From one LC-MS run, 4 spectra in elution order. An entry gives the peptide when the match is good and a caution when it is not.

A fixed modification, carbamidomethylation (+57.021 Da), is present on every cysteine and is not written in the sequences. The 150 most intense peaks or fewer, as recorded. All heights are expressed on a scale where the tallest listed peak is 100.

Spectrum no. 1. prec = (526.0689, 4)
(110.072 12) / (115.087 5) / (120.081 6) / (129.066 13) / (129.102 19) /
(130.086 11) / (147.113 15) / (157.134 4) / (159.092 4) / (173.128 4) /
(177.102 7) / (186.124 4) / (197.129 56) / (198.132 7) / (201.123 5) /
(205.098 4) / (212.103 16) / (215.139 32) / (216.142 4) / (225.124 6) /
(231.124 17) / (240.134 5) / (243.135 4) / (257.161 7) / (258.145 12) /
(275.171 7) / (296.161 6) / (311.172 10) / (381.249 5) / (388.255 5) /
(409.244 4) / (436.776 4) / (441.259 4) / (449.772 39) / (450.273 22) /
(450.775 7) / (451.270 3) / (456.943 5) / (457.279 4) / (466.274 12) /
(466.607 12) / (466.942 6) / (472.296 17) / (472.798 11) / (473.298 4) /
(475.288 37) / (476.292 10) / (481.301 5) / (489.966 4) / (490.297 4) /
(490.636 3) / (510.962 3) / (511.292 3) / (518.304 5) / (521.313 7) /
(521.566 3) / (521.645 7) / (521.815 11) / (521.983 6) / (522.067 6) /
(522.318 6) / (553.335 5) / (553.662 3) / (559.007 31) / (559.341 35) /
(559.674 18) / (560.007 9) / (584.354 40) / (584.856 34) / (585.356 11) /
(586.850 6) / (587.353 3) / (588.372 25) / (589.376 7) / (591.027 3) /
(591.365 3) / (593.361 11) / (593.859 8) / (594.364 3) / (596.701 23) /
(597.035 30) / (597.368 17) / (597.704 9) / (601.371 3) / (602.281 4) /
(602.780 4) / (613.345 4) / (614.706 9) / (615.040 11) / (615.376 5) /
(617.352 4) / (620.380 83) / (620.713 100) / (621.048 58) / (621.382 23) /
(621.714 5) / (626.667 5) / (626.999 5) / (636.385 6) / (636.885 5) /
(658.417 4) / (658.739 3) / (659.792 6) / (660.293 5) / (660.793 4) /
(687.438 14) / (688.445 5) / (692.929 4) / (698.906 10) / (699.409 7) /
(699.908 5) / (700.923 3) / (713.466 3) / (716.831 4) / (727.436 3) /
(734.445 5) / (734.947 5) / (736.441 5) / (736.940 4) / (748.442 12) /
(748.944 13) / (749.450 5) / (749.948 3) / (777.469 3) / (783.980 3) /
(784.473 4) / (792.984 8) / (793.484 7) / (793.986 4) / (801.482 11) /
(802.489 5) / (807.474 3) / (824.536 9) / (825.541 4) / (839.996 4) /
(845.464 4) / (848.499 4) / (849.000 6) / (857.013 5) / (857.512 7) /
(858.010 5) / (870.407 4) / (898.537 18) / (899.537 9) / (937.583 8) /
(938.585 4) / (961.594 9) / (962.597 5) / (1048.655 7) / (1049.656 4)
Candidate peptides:
  EIALLRELKHPNVISLQK (99%)
Protein match: Cyclin-dependent kinase 8 (CDK8, P49336)
Organism: Homo sapiens
Stretches of unproven order: E1-I2, R6-K9
Ions assigned: Imm-H = 110.072 | y1-18 = 129.102 | y1-17 = 130.086 | y1 = 147.113 | int(IS-28) = 173.128 | int(IS) = 201.123 | int(PN) = 212.103 | a2 = 215.139 | a2 iso1 = 216.142 | b2-18 = 225.124 | b2 = 243.135 | y2-18 = 257.161 | y2-17 = 258.145 | y2 = 275.171 | b3-18 = 296.161 | int(PNV) = 311.172 | y3 = 388.255 | b4-18 = 409.244 | y8-17^2 = 441.259 | y8^2 = 449.772 | y8^2 iso1 = 450.273 | y8^2 iso2 = 450.775 | y4-18 = 457.279 | y4 = 475.288 | y4 iso1 = 476.292 | int(PNVIS) = 511.292 | y9^2 = 518.304 | y13^3 = 521.313 | prec-18^4 = 521.566 | y13^3 iso1 = 521.645 | prec-17^4 = 521.815 | y13^3 iso2 = 521.983 | prec-17^4 iso1 = 522.067 | prec-17^4 iso2 = 522.318 | y14^3 = 559.007 | y14^3 iso1 = 559.341 | y14^3 iso2 = 559.674 | y14^3 iso3 = 560.007 | y5 = 588.372 | y5 iso1 = 589.376 | b10-18^2 = 593.361 | b10-18^2 iso1 = 593.859 | b10-18^2 iso2 = 594.364 | y15^3 = 596.701 | y15^3 iso1 = 597.035 | y15^3 iso2 = 597.368 | y15^3 iso3 = 597.704 | y16^3 = 620.380 | y16^3 iso1 = 620.713 | y16^3 iso2 = 621.048 | y16^3 iso3 = 621.382 | y6 = 687.438 | y6 iso1 = 688.445 | b12-18^2 = 698.906 | b12-18^2 iso1 = 699.409 | b12-18^2 iso2 = 699.908 | b13-18^2 = 748.442 | b13-18^2 iso1 = 748.944 | b13-18^2 iso2 = 749.450 | b13-18^2 iso3 = 749.948 | y7 = 801.482 | y7 iso1 = 802.489 | b7-18 = 807.474 | b15-18^2 = 848.499 | b15-17^2 = 849.000 | b15^2 = 857.512 | b15^2 iso1 = 858.010 | y8 = 898.537 | y8 iso1 = 899.537 | b9-18 = 1048.655 | b9-18 iso1 = 1049.656

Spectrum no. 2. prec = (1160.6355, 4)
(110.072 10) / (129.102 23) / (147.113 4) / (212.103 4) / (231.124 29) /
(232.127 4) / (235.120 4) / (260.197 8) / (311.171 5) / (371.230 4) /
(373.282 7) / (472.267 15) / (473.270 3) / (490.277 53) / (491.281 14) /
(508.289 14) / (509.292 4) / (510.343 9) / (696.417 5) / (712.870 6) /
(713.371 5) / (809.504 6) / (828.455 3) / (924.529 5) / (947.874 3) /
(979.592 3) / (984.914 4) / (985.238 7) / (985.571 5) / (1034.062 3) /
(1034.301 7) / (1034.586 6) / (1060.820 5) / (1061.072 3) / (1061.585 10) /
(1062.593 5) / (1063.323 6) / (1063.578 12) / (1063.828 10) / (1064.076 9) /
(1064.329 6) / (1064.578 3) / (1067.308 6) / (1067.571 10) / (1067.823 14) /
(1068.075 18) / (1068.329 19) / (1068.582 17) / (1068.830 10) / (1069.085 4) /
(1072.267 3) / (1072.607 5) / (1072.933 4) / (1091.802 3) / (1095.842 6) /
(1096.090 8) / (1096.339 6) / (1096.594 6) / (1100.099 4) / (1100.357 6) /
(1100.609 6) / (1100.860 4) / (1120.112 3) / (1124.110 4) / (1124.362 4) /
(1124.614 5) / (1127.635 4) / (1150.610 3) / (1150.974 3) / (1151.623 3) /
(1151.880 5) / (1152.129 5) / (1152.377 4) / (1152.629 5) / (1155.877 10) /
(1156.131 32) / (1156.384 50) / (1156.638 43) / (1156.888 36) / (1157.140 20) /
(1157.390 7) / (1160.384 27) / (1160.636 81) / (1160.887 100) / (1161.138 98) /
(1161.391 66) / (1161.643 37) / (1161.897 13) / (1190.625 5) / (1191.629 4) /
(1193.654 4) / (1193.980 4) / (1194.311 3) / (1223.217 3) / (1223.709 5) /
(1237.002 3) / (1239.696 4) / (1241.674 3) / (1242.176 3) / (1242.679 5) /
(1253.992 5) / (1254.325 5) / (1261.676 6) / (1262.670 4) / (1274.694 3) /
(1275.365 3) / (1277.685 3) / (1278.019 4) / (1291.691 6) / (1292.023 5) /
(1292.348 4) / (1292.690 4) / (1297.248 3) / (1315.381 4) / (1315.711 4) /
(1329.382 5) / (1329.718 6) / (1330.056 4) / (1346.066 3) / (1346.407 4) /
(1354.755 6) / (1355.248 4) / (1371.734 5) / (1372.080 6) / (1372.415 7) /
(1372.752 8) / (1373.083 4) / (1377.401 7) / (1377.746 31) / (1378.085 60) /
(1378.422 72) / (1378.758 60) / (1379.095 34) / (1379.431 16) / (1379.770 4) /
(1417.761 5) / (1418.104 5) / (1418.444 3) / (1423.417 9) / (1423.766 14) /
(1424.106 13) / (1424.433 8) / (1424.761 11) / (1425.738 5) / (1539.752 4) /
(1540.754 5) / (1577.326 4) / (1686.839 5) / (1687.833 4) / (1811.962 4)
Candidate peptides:
  ELKHPNVISLQKVFLSHADRKVWLLFDYAEHDLWHIIK picked at isotope +1 (65%)
  ELKHPN[+0.9840]VISLQKVFLSHADRKVWLLFDYAEHDLWHIIK (15%)
  ELKHPNVISLQ[+0.9840]KVFLSHADRKVWLLFDYAEHDLWHIIK (5%)
Protein match: Cyclin-dependent kinase 8 (CDK8, P49336)
Organism: Homo sapiens
Ions assigned, assuming the first: Imm-H = 110.072 | y1-18 = 129.102 | y1 = 147.113 | y2 = 260.197 | int(PNV) = 311.171 | b3 = 371.230 | y3 = 373.282 | b4-18 = 490.277 | b4-18 iso1 = 491.281 | b4 = 508.289 | b4 iso1 = 509.292 | y4 = 510.343 | y5 = 696.417 | y11^2 = 712.870 | y11^2 iso1 = 713.371 | y6 = 809.504 | y7 = 924.529 | b25^3 = 984.914 | y8 = 1061.585 | y8 iso1 = 1062.593 | y35^4 = 1067.823 | y35^4 iso1 = 1068.075 | y35^4 iso2 = 1068.329 | y35^4 iso3 = 1068.582 | b27^3 = 1072.267 | b27^3 iso1 = 1072.607 | b27^3 iso2 = 1072.933 | prec-18^4 = 1155.877 | prec-17^4 = 1156.131 | prec-17^4 iso1 = 1156.384 | prec-17^4 iso2 = 1156.638 | prec-17^4 iso3 = 1156.888 | prec^4 = 1160.384 | prec^4 iso1 = 1160.636 | prec^4 iso2 = 1160.887 | prec^4 iso3 = 1161.138 | y9 = 1190.625 | y9 iso1 = 1191.629 | y19^2 = 1241.674 | y19^2 iso1 = 1242.176 | y19^2 iso2 = 1242.679 | y10 = 1261.676 | y10 iso1 = 1262.670 | b23-18^2 = 1354.755 | b23-18^2 iso1 = 1355.248 | y34^3 = 1377.746 | y34^3 iso1 = 1378.085 | y34^3 iso2 = 1378.422 | y34^3 iso3 = 1378.758 | y35^3 = 1423.417 | y12 = 1539.752 | y12 iso1 = 1540.754 | y13 = 1686.839 | y13 iso1 = 1687.833

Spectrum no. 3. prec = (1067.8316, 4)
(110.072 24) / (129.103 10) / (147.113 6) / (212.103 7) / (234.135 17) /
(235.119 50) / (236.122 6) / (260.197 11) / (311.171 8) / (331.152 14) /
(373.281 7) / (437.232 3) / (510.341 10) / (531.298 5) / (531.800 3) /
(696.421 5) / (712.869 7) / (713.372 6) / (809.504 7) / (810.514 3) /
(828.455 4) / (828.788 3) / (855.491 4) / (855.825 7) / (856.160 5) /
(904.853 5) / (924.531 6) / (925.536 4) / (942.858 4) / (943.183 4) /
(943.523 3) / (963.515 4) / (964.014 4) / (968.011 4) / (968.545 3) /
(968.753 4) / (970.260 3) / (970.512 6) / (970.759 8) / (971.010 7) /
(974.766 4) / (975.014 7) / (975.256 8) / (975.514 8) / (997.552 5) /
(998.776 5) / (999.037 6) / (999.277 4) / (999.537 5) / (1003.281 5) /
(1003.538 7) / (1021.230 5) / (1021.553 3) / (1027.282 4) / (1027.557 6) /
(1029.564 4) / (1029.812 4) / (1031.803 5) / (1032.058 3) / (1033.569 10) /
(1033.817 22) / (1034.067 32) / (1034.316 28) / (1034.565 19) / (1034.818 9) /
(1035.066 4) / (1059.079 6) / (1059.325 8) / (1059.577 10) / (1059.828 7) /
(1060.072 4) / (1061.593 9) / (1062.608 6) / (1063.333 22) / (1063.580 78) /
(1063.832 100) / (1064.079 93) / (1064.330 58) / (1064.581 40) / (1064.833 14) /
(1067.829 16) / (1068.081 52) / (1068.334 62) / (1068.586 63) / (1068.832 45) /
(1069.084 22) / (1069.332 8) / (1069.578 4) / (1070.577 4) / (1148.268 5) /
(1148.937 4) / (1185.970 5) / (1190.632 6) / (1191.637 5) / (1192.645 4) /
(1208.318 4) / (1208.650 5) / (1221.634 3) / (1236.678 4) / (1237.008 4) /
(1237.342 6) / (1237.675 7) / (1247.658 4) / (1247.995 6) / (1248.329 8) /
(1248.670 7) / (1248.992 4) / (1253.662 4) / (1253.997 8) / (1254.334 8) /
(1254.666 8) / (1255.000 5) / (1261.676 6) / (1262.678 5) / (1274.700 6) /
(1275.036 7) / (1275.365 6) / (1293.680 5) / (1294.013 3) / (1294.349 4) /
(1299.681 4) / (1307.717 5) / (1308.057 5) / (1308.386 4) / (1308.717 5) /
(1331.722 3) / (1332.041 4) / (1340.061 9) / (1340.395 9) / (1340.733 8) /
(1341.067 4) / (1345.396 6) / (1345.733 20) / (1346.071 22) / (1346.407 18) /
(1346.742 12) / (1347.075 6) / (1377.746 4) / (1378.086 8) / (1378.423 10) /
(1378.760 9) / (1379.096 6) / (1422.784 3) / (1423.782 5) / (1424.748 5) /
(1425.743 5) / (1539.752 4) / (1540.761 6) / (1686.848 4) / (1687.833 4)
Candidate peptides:
  HPNVISLQKVFLSHADRKVWLLFDYAEHDLWHIIK (90%)
Protein match: Cyclin-dependent kinase 8 (CDK8, P49336)
Organism: Homo sapiens
Stretches of unproven order: N3-I5, S6-L22
Ions assigned: Imm-H = 110.072 | y1-18 = 129.103 | y1 = 147.113 | int(PN) = 212.103 | b2 = 235.119 | b2 iso1 = 236.122 | y2 = 260.197 | int(PNV) = 311.171 | b3-18 = 331.152 | y3 = 373.281 | int(LWH) = 437.232 | y4 = 510.341 | y8^2 = 531.298 | y8^2 iso1 = 531.800 | y5 = 696.421 | y11^2 = 712.869 | y11^2 iso1 = 713.372 | y6 = 809.504 | y6 iso1 = 810.514 | y7 = 924.531 | y7 iso1 = 925.536 | b17-17^2 = 963.515 | b17-17^2 iso1 = 964.014 | b18-17^2 = 1027.557 | y34^4 = 1033.569 | y34^4 iso1 = 1033.817 | y34^4 iso2 = 1034.067 | y34^4 iso3 = 1034.316 | y8 = 1061.593 | prec-18^4 = 1063.333 | prec-17^4 = 1063.580 | prec-17^4 iso1 = 1063.832 | prec-17^4 iso2 = 1064.079 | prec-17^4 iso3 = 1064.330 | prec^4 = 1067.829 | prec^4 iso1 = 1068.081 | prec^4 iso2 = 1068.334 | prec^4 iso3 = 1068.586 | y9 = 1190.632 | y9 iso1 = 1191.637 | y9 iso2 = 1192.645 | y30^3 = 1236.678 | y30^3 iso1 = 1237.008 | y30^3 iso2 = 1237.342 | y30^3 iso3 = 1237.675 | b31^3 = 1253.662 | b31^3 iso1 = 1253.997 | b31^3 iso2 = 1254.334 | b31^3 iso3 = 1254.666 | y10 = 1261.676 | y10 iso1 = 1262.678 | y33^3 = 1345.396 | y33^3 iso1 = 1345.733 | y33^3 iso2 = 1346.071 | y33^3 iso3 = 1346.407 | y34^3 = 1377.746 | y34^3 iso1 = 1378.086 | y34^3 iso2 = 1378.423 | y34^3 iso3 = 1378.760 | b24^2 = 1422.784 | y11 = 1424.748 | y11 iso1 = 1425.743 | y12 = 1539.752 | y12 iso1 = 1540.761 | y13 = 1686.848

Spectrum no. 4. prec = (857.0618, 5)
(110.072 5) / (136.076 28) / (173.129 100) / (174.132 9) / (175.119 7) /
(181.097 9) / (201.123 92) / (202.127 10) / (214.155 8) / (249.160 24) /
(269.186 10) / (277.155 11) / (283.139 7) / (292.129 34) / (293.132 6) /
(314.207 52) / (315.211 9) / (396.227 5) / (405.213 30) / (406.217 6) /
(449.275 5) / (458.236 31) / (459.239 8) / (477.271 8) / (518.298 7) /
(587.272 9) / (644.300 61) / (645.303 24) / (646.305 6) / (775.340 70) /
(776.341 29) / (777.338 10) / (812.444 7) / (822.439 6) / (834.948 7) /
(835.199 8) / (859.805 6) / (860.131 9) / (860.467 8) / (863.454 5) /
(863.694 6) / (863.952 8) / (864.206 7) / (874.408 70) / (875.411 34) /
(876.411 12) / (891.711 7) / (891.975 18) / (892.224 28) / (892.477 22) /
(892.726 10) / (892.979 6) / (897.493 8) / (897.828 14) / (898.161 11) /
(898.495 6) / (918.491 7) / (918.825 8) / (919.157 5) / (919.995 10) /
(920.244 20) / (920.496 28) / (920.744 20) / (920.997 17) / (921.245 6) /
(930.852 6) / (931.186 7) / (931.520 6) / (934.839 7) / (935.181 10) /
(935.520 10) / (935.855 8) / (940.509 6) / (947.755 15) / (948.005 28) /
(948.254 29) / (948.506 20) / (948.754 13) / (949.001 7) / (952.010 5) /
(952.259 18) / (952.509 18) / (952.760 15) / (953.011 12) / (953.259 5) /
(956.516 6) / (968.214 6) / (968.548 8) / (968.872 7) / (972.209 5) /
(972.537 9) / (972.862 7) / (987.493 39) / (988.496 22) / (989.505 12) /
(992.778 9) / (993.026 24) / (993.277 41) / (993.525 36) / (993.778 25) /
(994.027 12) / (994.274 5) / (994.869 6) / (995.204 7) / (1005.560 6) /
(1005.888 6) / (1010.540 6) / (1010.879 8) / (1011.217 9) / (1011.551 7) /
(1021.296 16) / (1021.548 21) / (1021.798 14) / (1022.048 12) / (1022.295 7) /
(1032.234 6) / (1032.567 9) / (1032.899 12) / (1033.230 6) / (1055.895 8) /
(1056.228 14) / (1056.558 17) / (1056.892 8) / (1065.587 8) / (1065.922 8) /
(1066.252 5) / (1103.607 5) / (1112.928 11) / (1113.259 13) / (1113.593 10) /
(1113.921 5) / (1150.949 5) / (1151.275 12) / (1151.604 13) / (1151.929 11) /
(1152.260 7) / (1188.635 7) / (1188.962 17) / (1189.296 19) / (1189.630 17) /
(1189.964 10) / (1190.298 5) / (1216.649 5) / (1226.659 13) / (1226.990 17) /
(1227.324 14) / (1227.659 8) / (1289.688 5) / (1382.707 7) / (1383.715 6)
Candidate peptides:
  SLLYQILDGIHYLHANWVLHRDLKPANILVMGEGPER (99%)
Stretches of unproven order: S1-L2, Q5-I6, D8-I10, H11-H20, R21-D22, L23-K24, P25-I28, G34-E36
Ions assigned: Imm-H = 110.072 | Imm-Y = 136.076 | a2 = 173.129 | a2 iso1 = 174.132 | y1 = 175.119 | b2 = 201.123 | b2 iso1 = 202.127 | int(LY-28) = 249.160 | int(LY) = 277.155 | int(PAN) = 283.139 | int(YQ) = 292.129 | int(YQ) iso1 = 293.132 | b3 = 314.207 | b3 iso1 = 315.211 | int(PANI) = 396.227 | int(LYQ) = 405.213 | int(LYQ) iso1 = 406.217 | a4 = 449.275 | y4 = 458.236 | y4 iso1 = 459.239 | b4 = 477.271 | int(LLYQ) = 518.298 | y5 = 587.272 | y6 = 644.300 | y6 iso1 = 645.303 | y6 iso2 = 646.305 | y7 = 775.340 | y7 iso1 = 776.341 | y7 iso2 = 777.338 | y15^2 = 812.444 | y8 = 874.408 | y8 iso1 = 875.411 | y8 iso2 = 876.411 | y17^2 = 948.005 | y17^2 iso1 = 948.506 | y17^2 iso2 = 949.001 | y9 = 987.493 | y9 iso1 = 988.496 | y9 iso2 = 989.505 | y27^3 = 1055.895 | y27^3 iso1 = 1056.228 | y27^3 iso2 = 1056.558 | y27^3 iso3 = 1056.892 | y30^3 = 1150.949 | y30^3 iso1 = 1151.275 | y30^3 iso2 = 1151.604 | y30^3 iso3 = 1151.929 | y31^3 = 1188.635 | y31^3 iso1 = 1188.962 | y31^3 iso2 = 1189.296 | y31^3 iso3 = 1189.630 | y13 = 1382.707 | y13 iso1 = 1383.715

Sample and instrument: Organism of origin: Homo sapiens. The digesting enzyme was trypsin. The fragments were produced by HCD.